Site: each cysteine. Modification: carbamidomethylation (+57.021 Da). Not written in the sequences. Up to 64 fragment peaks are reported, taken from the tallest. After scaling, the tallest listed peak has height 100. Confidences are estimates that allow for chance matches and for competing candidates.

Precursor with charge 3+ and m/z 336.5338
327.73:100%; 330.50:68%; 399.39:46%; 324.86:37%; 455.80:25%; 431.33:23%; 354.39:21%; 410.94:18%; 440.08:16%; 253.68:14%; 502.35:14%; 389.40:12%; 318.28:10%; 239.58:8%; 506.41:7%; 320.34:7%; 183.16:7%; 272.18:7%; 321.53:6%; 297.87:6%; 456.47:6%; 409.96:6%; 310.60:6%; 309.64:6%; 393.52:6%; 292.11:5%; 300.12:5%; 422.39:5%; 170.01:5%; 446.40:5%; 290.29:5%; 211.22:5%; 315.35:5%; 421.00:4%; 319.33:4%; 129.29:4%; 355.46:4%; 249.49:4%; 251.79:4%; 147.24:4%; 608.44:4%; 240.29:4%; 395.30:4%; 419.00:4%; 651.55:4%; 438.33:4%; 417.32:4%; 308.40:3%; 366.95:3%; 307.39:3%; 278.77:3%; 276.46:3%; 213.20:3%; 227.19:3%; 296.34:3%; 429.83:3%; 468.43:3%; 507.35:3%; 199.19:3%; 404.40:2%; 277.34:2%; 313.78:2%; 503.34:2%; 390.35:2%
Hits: {"PLTGHLLEK": "99%"}
Modified residues: none
Calculated monoisotopic mass: 1006.5811 Da
Error: -1.5 ppm
Bonds covered: 5 of 8
Protein: Protein MON2 homolog (Mon2, Q80TL7)
Organism: Mus musculus
Precursor neutral mass: 1006.580 Da
Annotated peaks:
* 147.24 = y1
* 211.22 = b2
* 253.68 = b5++
* 330.50 = parent-H2O+++
* 389.40 = y3
* 390.35 = y3 13C
* 399.39 = y7++
* 431.33 = b8++
* 455.80 = y8++
* 502.35 = y4
* 503.34 = y4 13C
* 506.41 = b5
* 507.35 = b5 13C

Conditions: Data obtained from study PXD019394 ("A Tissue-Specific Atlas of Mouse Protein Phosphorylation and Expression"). Organism: Mus musculus. Proteins were proteolysed with trypsin. The mass spectrometer used was LTQ Orbitrap, with CID as the fragmentation method. The fragment scans are low resolution (about ±0.5 m/z).